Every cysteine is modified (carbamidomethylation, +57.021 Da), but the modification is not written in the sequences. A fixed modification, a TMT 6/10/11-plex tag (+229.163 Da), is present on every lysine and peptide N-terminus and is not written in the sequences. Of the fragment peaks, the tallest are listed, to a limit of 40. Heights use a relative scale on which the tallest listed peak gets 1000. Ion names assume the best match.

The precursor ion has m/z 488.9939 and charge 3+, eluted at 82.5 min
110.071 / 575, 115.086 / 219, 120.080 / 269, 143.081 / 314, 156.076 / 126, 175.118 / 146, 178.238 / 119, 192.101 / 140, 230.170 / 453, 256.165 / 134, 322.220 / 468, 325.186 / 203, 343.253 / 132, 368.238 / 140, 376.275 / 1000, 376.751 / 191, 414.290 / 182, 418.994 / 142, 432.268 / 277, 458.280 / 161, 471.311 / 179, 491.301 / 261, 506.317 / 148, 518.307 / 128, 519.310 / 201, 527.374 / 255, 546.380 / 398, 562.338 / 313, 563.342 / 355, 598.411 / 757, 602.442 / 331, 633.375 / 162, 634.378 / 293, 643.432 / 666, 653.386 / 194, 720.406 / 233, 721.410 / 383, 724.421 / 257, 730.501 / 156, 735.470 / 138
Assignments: 376.275 y1+ +K, 602.442 y3+ +LI, 730.501 y4+ +Q, 343.253 b1+ +L, 414.290 b2+ +A, 527.374 b3+ +I, 598.411 b4+ +A, 735.470 b5+ +H, 368.238 b5++, 432.268 b6++ +Q, 256.165 AIA internal, 110.071 H immonium, 230.170 cleaved tag
Matches:
1. LAIAHQLIK (99%)
Mods: only the fixed ones; Molecular formula: C63[13C]8H123N15[15N]2O15; Bonds covered: 7 of 8; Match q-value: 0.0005; Protein: NAD(+) diphosphatase (NUDT13, A0ABI7ZQ66)

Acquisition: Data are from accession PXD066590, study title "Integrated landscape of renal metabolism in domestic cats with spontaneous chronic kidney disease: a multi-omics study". The sample under study is from Felis catus. Experimental condition: material: kidney cortex. The proteins had been digested by trypsin. Analysis was carried out on Orbitrap Fusion Lumos.